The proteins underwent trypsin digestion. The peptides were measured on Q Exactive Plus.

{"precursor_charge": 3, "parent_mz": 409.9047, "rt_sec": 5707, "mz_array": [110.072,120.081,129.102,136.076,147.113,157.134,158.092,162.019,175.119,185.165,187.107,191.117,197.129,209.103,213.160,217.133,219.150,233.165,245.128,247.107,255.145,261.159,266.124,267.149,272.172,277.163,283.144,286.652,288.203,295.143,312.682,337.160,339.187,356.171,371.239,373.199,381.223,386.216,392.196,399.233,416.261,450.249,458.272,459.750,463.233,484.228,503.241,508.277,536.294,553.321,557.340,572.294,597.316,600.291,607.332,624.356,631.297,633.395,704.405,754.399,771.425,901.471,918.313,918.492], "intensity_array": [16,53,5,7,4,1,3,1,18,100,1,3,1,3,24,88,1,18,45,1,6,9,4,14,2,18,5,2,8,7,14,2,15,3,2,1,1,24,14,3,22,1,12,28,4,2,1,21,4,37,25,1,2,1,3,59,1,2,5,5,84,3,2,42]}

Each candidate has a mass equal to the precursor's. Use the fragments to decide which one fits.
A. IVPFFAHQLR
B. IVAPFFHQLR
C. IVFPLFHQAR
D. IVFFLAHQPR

IVPFFAHQLR, listed as A.

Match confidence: very high
Peak labels:
a2	185.165
internal-PF-CO	217.133
y6	771.425
y5	624.356
F immonium	120.081
internal-PF	245.128
y7	918.492
y4	553.321
y7²⁺	459.750
y6²⁺	386.216
b2	213.160
y3	416.261
y8²⁺	508.277
y1	175.119
y4²⁺	277.163
H immonium	110.072
y8³⁺	339.187
internal-FF-CO	267.149
y5²⁺	312.682
internal-PFF	392.196
y2	288.203
internal-FF	295.143
y6-NH3	754.399
y4-NH3	536.294
internal-HQ	266.124
internal-PFFA	463.233
y5-NH3	607.332
y1-NH3	158.092
internal-AH	209.103
y7-NH3	901.471
y3-NH3	399.233
internal-FAH	356.171
internal-FAHQ	484.228
internal-AHQ	337.160
internal-VP	197.129
internal-FFAH	503.241
internal-AHQL	450.249
internal-PFFAH	600.291